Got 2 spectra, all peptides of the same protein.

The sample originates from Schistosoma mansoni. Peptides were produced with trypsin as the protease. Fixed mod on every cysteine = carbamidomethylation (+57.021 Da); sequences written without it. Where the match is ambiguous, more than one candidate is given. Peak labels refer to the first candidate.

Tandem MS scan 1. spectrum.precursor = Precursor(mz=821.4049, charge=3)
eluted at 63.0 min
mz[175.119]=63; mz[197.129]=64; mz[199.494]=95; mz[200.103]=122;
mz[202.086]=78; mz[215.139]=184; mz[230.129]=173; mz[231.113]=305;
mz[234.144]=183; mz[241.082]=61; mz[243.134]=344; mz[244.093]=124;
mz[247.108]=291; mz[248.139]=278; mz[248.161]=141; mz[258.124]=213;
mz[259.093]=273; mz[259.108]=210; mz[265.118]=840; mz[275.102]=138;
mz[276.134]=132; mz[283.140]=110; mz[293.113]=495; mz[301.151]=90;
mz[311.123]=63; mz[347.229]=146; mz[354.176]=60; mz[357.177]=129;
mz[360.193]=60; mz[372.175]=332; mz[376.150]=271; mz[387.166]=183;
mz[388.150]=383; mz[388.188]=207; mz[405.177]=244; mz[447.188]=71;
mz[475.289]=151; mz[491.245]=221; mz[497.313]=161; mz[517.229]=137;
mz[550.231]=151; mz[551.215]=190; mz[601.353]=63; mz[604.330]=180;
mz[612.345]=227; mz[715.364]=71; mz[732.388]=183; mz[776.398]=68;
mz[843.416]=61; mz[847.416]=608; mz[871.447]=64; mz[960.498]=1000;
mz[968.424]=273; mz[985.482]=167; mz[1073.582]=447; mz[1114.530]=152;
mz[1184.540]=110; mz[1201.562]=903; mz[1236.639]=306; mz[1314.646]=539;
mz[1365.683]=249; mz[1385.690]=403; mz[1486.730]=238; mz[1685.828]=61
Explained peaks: y2 +SK at 234.144, y3 +I at 347.229, y4 +Q at 475.289, y5 +H at 612.345, y7 +CV at 871.447, y8 +N at 985.482, y9 +E at 1114.530, y10 +S at 1201.562, y11 +L at 1314.646, y12 +A at 1385.690, y13 +T at 1486.730, y15 +AQ at 1685.828, y15 2+ at 843.416, b2 +EY at 293.113, y10-NH3 at 1184.540, b2-H2O at 275.102, b3-H2O at 388.188, b4-H2O at 517.229, a2 at 265.118, int. AQT-H2O at 283.140, int. AQT at 301.151, int. LEE at 372.175
Candidates:
1. EYLEEIAQTALSENCVHQISK (confidence 99%)

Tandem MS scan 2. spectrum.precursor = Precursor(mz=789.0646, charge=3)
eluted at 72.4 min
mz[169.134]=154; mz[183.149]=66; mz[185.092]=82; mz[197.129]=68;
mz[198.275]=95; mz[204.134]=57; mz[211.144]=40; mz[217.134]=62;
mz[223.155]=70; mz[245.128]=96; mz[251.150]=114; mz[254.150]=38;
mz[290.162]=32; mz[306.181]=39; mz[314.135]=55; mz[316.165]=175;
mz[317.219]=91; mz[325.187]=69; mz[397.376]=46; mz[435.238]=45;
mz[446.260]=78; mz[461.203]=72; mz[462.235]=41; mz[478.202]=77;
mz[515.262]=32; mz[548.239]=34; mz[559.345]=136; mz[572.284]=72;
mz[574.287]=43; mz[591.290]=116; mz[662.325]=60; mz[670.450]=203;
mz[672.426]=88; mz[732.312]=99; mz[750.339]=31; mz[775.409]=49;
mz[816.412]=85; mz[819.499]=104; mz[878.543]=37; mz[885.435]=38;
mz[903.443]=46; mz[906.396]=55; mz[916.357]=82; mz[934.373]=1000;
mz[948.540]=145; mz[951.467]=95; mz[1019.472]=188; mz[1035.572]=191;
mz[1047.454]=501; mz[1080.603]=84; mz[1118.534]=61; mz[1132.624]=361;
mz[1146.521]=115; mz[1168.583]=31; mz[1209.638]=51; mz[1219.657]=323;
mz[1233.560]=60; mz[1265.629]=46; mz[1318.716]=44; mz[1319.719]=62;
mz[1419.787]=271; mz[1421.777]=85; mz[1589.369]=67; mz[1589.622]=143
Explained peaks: y2 +GK at 204.134, y3 +L at 317.219, y4 +E at 446.260, y5 +L at 559.345, y6 +L at 672.426, y7 +F at 819.499, y8 +E at 948.540, y9 +S at 1035.572, y10 +P at 1132.624, y11 +S at 1219.657, y12 +V at 1318.716, b2 +HI at 251.150, b4 +TY at 515.262, b5 +G at 572.284, b6 +C at 732.312, b8 +SD at 934.373, b9 +L at 1047.454, b10 +V at 1146.521, b11 +S at 1233.560, b8-H2O at 916.357, b17-H2O 2+ at 951.467, a2 at 223.155, a10 at 1118.534, int. SP at 185.092, int. PSE at 314.135, int. PSEF at 461.203, int. PSEFL at 574.287, y12 iso1 at 1319.719
Candidates:
1. HITYGCSDLVSPSEFLLELGK (confidence 99%)

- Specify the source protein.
  Sly1-related (A0A3Q0KII1).

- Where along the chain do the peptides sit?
  EYLEEIAQTALSENCVHQISK (98-118), HITYGCSDLVSPSEFLLELGK (716-736).

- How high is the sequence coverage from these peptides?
  Residues covered: 42; residues in the protein: 741; coverage: 6%.